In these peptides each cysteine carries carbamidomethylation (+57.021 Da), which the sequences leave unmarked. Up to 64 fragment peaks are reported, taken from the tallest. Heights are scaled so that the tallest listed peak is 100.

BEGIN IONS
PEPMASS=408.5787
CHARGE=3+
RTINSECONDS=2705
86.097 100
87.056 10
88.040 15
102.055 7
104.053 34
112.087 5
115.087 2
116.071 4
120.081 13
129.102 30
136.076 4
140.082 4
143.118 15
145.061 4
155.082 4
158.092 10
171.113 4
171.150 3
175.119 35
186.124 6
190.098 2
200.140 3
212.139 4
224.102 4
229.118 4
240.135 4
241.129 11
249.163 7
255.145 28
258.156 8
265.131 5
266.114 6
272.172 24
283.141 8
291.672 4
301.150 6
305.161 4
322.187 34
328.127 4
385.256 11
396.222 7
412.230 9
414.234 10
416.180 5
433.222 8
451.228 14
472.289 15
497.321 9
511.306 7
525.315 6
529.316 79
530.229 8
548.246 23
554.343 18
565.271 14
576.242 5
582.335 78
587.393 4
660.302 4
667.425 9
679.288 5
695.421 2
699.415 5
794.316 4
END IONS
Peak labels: y1 +R = 175.119, y2 +P = 272.172, y3 +L = 385.256, y4 +S = 472.289, y7 +GIG = 699.415, b2 +TR = 258.156, b4 +PG = 412.230, b5 +L = 525.315, b6 +G = 582.335, b6++ = 291.672, b7 +I = 695.421, y1-NH3 = 158.092, y2-NH3 = 255.145, b2-NH3 = 241.129, a5 = 497.321, a6 = 554.343, a7 = 667.425, int GL-CO = 143.118, int GS = 145.061, int PG = 155.082, int GL = 171.113, immonium L/I = 86.097, immonium R-NH3 = 112.087
Ranking:
#1 TRPGLGIGSLPR (very high, 99%)
Monoisotopic mass: 1222.7146 Da
Explained intensity: 50%
Measured neutral mass: 1222.714 Da
Order not fixed by the main ion series: T1-R2, P3-G4

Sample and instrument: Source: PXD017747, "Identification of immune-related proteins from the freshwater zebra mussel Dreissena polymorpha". Source species: Dreissena polymorpha. Peptides were generated by digestion with trypsin. Mass spectrometer used: Q Exactive HF.